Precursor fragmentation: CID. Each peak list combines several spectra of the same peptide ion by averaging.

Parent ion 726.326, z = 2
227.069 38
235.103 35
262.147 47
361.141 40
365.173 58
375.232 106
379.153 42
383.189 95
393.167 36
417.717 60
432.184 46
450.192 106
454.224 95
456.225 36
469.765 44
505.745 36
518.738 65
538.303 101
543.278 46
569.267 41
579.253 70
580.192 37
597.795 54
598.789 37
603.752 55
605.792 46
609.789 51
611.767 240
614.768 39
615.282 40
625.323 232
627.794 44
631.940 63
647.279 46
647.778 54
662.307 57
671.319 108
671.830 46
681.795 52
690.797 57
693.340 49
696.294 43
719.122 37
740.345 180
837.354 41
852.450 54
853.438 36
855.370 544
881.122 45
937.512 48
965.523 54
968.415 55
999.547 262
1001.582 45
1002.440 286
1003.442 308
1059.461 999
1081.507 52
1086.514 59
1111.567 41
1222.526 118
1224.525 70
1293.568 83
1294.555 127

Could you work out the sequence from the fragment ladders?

The neutral mass of the precursor (m/z 726.326, 2+) is 1450.637 Da.

y fragments, read from the C-terminus, starting with one water and one proton (19.018):
y2 262.147: +243.129 = tentatively D + K, or R + S, order unknown
y3 375.232: +113.085 = L/I
y4 538.303: +163.071 = Y
y5 625.323: +87.020 = S
y6 740.345: +115.022 = D
y7 855.370: +115.025 = D
y8 1002.440: +147.070 = F
y9 1059.461: +57.021 = G
y10 1222.526: +163.065 = Y
y11 1293.568: +71.042 = A
Subtracting the last y ion from MH+: 158.08 = tentatively A + S, or G + T, order unknown

From a start of one proton (1.007), the b ions read from the N-terminal end:
b ion 393.167: +392.160 = a gap of unknown composition
b ion 450.192: +57.025 = G

These singly charged ions give only part of the sequence: [158.08 Da]AYGFDDSYL[243.129 Da]. L is written for L/I.

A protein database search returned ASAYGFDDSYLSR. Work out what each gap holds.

158.08 = AS (calculated 158.069)
243.129 = SR (calculated 243.133)
Peptide mass: 1450.636 Da (calculated).

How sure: near certain, 99%
Peak annotations:
  235.103 AY internal
  262.147 y2
  365.173 a4
  375.232 y3
  379.153 SAYG internal
  393.167 b4
  432.184 b5-H2O
  450.192 b5
  538.303 y4
  579.253 b6-H2O
  611.767 y10(2+)
  625.323 y5
  647.279 y11(2+)
  647.778 y11(2+) 13C
  681.795 y12-H2O(2+)
  690.797 y12(2+)
  740.345 y6
  837.354 y7-H2O
  855.370 y7
  1002.440 y8
  1003.442 y8 13C
  1059.461 y9
  1222.526 y10
  1293.568 y11
  1294.555 y11 13C